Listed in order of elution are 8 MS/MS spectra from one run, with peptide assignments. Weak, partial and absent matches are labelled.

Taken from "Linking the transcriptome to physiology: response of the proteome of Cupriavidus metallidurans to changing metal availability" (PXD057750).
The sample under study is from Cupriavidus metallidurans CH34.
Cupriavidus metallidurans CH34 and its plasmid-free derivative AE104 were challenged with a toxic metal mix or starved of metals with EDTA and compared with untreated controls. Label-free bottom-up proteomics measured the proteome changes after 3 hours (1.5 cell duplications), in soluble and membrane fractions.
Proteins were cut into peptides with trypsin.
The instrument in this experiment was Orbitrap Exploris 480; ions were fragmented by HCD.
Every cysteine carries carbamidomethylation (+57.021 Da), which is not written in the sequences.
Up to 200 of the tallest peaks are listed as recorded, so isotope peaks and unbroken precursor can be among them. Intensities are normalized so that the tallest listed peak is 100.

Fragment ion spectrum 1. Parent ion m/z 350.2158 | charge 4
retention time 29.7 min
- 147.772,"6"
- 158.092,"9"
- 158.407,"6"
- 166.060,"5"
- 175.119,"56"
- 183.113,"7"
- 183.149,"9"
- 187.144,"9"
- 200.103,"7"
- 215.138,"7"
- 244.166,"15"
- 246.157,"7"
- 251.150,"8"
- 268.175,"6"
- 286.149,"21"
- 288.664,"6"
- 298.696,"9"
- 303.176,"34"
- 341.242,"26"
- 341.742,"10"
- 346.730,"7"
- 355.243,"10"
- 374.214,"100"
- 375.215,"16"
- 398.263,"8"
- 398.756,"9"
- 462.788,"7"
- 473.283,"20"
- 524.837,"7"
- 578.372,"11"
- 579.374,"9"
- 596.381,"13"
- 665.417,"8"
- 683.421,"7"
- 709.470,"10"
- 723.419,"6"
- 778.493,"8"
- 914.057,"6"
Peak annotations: no ion series assigned
Interpretation: not identified

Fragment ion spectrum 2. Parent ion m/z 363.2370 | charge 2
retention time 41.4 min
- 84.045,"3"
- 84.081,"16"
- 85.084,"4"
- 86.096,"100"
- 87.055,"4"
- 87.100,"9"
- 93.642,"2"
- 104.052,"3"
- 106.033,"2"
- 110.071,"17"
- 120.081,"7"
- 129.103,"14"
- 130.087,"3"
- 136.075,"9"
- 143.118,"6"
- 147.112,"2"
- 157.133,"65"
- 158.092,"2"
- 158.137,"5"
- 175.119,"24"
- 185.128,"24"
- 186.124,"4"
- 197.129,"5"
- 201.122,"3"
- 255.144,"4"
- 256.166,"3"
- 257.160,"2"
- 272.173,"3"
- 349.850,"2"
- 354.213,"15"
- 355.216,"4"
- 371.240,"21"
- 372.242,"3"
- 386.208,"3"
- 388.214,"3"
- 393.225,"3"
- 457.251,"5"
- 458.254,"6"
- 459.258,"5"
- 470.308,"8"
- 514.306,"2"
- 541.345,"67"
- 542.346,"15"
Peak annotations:
- 86.096: immonium L/I
- 87.100: immonium L/I isotope
- 157.133: a2+
- 158.092: y1-NH3+
- 158.137: a2+ isotope
- 175.119: y1+
- 185.128: b2+
- 197.129: VP internal
- 256.166: b3+
- 257.160: y2-NH3+
- 354.213: y3-NH3+
- 355.216: y3-NH3+ isotope
- 371.240: y3+
- 372.242: y3+ isotope
- 470.308: y4+
- 541.345: y5+
- 542.346: y5+ isotope
Interpretation: AIAVPVR
Confidence: low

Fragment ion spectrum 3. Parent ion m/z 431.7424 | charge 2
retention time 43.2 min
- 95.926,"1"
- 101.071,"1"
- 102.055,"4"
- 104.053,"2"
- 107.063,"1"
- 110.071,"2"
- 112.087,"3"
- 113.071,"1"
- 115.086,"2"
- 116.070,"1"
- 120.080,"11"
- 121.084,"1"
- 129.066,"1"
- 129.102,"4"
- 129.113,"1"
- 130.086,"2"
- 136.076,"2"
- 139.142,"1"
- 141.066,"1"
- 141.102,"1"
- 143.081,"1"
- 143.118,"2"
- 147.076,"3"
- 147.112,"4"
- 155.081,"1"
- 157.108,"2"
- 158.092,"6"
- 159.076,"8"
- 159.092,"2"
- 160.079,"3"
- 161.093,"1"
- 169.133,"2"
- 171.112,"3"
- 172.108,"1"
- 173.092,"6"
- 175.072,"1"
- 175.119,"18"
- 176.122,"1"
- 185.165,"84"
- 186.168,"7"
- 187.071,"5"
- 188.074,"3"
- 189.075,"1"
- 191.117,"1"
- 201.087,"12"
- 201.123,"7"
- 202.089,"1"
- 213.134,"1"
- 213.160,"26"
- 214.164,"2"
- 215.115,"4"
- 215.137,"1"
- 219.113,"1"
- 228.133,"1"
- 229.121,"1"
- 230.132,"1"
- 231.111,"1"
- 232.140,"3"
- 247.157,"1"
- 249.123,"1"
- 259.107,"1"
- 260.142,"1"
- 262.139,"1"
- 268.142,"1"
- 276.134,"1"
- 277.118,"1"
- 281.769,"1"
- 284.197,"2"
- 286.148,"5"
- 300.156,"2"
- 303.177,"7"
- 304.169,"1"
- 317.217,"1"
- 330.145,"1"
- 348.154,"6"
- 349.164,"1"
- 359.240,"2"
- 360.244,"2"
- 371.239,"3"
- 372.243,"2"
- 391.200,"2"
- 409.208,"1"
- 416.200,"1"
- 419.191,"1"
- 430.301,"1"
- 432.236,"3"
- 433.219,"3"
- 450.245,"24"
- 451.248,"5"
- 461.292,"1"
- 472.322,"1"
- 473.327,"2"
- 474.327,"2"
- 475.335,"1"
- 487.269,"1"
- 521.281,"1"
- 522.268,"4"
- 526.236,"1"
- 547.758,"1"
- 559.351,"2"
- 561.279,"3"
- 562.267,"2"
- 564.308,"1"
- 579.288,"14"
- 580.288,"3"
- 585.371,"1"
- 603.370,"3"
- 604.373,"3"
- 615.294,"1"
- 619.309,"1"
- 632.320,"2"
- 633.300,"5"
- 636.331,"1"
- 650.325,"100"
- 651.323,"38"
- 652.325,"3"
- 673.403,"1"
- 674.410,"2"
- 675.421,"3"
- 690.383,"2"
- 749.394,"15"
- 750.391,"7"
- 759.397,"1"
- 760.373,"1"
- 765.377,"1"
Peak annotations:
- 101.071: AG-CO internal
- 102.055: immonium E
- 112.087: immonium R-NH3
- 120.080: immonium F
- 121.084: immonium F isotope
- 129.066: AG internal
- 129.113: immonium R
- 143.118: VA-CO internal
- 157.108: y1-H2O+
- 158.092: y1-NH3+
- 171.112: VA internal
- 173.092: AE-CO internal
- 175.119: y1+
- 176.122: y1+ isotope
- 185.165: a2+
- 186.168: a2+ isotope
- 191.117: FA-CO internal
- 201.087: AE internal
- 202.089: AE internal isotope
- 213.160: b2+
- 214.164: b2+ isotope
- 215.115: y2-NH3+
- 219.113: FA internal
- 232.140: y2+
- 249.123: EF-CO internal
- 259.107: EF-H2O internal
- 276.134: FAG internal
- 277.118: EF internal
- 284.197: b3+
- 286.148: y3-NH3+
- 300.156: VAE internal
- 303.177: y3+
- 330.145: AEF-H2O internal
- 348.154: AEF internal
- 419.191: AEFA internal
- 432.236: y4-H2O+
- 450.245: y4+
- 451.248: y4+ isotope
- 561.279: y5-H2O+
- 562.267: y5-NH3+
- 579.288: y5+
- 580.288: y5+ isotope
- 632.320: y6-H2O+
- 633.300: y6-NH3+
- 650.325: y6+
- 651.323: y6+ isotope
- 652.325: y6+ 2nd isotope
- 749.394: y7+
- 750.391: y7+ isotope
Interpretation: LVAEFAGR
Confidence: very high
Monoisotopic mass: 861.4709 Da | Backbone bonds with an ion: 7 of 7 | Source protein: Extra-cytoplasmic Solute Receptor (bug, Q1LHJ6) | Residues: 46-53 | Protein's organism: Cupriavidus metallidurans

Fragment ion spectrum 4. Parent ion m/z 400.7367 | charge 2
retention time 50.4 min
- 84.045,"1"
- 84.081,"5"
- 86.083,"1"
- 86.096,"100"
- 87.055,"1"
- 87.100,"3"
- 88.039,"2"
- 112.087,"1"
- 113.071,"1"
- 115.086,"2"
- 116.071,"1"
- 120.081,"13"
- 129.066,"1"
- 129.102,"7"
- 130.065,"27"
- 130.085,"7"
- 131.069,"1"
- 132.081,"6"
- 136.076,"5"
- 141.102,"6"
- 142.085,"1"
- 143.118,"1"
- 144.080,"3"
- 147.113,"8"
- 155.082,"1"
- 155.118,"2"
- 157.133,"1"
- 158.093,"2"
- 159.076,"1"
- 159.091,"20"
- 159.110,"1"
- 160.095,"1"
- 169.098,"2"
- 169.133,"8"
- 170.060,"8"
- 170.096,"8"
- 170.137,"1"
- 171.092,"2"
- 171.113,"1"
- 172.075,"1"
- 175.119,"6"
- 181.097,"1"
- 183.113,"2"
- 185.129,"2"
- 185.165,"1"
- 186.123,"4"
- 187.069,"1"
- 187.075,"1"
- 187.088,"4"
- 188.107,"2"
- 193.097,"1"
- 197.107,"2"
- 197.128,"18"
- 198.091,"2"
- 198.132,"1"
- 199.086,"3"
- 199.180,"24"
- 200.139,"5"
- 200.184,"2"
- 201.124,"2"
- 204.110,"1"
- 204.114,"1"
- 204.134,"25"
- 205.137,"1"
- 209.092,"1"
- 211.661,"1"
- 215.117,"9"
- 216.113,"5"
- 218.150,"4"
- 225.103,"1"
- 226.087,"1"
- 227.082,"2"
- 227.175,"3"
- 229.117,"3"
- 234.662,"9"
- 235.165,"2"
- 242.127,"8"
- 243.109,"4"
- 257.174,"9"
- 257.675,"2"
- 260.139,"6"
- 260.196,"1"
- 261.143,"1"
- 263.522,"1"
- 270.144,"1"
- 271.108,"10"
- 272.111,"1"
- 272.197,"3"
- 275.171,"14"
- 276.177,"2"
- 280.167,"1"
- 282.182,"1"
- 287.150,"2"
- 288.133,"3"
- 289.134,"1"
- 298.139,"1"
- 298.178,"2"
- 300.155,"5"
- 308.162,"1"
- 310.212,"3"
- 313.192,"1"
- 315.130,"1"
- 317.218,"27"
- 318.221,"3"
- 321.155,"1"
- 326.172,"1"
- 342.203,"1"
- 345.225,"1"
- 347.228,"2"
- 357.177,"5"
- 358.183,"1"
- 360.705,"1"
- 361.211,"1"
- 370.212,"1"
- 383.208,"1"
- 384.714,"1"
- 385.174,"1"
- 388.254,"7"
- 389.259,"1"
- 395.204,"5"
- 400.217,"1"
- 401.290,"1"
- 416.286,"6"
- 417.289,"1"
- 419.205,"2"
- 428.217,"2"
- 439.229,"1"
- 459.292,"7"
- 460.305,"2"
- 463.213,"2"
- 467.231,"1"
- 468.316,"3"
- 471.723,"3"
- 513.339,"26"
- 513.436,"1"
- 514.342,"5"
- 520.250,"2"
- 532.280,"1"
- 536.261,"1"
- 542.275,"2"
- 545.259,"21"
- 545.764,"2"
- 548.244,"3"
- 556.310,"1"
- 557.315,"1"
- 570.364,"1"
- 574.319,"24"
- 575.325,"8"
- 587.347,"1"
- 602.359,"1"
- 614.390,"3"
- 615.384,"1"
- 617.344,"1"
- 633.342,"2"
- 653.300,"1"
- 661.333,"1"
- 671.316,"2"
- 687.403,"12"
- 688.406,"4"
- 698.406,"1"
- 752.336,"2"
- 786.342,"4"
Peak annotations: no ion series assigned
Interpretation: unknown
Seems to contain ions of: LLDALGAK, charge 2, m/z 400.75; its peaks: y1+ 147.113, y2+ 218.150, b2+ 227.175, y3+ 275.171, b3+ 342.203, y4+ 388.254, y5+ 459.292, y6+ 574.319, y7+ 687.403

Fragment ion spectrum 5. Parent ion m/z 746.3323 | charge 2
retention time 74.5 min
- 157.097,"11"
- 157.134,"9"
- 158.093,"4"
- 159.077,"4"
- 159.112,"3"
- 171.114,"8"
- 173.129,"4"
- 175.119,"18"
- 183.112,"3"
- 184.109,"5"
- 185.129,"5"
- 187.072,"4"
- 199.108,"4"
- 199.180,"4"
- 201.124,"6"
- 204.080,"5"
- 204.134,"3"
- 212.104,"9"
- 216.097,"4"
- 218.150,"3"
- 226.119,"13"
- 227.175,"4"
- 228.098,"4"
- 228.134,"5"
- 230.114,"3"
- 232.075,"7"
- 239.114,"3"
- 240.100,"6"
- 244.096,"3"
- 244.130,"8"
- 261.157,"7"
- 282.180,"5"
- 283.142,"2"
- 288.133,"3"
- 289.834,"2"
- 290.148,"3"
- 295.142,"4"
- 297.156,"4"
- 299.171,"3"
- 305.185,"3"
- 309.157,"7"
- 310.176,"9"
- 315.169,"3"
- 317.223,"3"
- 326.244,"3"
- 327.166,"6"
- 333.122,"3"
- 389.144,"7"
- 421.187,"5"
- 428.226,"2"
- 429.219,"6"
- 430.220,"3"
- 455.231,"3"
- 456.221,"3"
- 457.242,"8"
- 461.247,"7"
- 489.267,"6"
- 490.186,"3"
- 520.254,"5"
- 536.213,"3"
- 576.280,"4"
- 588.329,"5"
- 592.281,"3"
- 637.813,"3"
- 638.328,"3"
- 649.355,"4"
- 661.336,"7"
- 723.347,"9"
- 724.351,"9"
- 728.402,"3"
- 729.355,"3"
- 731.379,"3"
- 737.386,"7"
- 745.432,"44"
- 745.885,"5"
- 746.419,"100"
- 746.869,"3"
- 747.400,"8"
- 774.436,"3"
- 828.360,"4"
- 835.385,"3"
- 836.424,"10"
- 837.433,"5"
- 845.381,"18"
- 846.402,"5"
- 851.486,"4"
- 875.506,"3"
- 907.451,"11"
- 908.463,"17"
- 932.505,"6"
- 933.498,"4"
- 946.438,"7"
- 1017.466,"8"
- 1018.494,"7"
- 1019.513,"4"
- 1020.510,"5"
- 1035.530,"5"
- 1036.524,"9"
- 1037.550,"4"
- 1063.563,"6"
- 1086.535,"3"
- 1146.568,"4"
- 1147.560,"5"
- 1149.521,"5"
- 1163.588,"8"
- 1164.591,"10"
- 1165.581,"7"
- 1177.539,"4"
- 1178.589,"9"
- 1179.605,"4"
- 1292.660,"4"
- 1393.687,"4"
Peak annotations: no ion series assigned
Interpretation: none found

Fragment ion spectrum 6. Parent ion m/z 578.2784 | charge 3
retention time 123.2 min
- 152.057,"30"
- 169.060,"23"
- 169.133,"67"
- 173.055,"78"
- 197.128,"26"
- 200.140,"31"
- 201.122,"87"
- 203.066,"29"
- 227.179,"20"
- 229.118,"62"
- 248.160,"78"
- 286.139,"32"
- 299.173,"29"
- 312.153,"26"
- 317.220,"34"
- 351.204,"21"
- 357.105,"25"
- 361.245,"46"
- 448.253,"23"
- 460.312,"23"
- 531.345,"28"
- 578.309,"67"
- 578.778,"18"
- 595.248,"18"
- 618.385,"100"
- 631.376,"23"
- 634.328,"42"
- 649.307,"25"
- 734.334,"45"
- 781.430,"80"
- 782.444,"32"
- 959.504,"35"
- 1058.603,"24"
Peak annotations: no ion series assigned
Interpretation: not identified

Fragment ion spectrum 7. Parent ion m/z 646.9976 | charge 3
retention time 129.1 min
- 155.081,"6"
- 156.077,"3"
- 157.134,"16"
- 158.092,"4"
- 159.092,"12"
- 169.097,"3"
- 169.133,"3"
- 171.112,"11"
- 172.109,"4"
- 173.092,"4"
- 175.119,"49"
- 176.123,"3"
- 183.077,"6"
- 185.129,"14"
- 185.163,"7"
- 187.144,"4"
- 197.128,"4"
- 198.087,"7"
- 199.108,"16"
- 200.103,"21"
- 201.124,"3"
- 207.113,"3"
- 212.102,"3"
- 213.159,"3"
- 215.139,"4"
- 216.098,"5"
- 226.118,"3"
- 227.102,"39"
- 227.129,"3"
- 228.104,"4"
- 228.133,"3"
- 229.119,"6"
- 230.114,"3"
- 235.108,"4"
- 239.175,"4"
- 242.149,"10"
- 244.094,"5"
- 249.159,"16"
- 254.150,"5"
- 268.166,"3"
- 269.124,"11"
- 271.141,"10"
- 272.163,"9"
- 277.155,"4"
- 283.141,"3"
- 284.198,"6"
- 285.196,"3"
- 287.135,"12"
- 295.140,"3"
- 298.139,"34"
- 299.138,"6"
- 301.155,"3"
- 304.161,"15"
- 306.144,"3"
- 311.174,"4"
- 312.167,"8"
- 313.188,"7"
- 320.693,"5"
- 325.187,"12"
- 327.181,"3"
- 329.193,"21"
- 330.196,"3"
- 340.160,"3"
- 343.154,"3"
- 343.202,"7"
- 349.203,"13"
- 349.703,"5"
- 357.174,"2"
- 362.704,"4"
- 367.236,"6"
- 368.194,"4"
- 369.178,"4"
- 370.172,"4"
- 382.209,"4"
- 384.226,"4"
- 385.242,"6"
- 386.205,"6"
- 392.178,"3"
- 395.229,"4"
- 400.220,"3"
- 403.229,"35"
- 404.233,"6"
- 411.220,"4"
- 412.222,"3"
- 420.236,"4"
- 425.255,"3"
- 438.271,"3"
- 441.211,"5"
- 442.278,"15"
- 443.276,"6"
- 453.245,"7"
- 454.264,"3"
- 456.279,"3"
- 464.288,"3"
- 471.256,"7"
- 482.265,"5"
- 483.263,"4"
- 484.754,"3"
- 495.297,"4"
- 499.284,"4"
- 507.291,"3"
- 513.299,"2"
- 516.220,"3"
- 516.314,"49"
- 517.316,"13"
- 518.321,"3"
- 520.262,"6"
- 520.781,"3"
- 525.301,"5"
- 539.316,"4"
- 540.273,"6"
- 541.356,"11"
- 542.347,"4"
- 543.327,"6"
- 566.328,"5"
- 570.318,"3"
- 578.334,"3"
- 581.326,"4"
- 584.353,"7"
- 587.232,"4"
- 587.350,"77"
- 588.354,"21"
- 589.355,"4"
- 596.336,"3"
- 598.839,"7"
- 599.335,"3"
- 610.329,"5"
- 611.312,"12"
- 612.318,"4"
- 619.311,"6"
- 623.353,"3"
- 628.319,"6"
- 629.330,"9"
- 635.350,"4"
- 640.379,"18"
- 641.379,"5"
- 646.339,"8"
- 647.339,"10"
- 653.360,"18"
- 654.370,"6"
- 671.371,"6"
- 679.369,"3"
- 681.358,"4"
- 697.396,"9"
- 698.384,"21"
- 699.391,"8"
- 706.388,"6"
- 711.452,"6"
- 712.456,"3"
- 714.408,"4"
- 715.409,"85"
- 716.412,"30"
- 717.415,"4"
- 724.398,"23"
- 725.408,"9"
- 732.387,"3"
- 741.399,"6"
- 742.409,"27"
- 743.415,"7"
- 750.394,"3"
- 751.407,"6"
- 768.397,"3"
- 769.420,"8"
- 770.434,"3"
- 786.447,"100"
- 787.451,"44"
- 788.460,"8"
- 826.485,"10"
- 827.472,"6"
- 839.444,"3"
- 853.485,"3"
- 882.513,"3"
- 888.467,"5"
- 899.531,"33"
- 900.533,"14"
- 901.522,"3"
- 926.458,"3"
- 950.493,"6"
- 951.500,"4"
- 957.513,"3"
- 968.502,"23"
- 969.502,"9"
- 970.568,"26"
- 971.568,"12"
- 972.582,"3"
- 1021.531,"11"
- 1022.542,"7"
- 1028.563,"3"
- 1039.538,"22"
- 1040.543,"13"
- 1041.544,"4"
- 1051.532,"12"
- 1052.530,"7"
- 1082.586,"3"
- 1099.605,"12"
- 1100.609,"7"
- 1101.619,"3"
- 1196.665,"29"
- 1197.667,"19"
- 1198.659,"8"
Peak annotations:
- 158.092: y1-NH3+
- 159.092: immonium W
- 175.119: y1+
- 176.123: y1+ isotope
- 249.159: a2+
- 272.163: y5++
- 277.155: b2+
- 320.693: y6++
- 543.327: y5+
- 623.353: y6-NH3+
- 640.379: y6+
- 641.379: y6+ isotope
- 853.485: y8+
- 888.467: y15++
Interpretation: YIEFSPYWNVPPSIAR
Confidence: very low

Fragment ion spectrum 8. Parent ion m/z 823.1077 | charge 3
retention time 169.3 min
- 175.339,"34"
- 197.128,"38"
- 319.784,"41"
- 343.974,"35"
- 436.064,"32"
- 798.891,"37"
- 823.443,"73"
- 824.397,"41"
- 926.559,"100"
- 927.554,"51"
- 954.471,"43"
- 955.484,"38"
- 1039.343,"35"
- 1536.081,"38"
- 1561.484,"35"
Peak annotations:
- 926.559: y8+
- 954.471: b9+
Interpretation: SPEDLADLLLQSASTPPFTPVLR
Confidence: low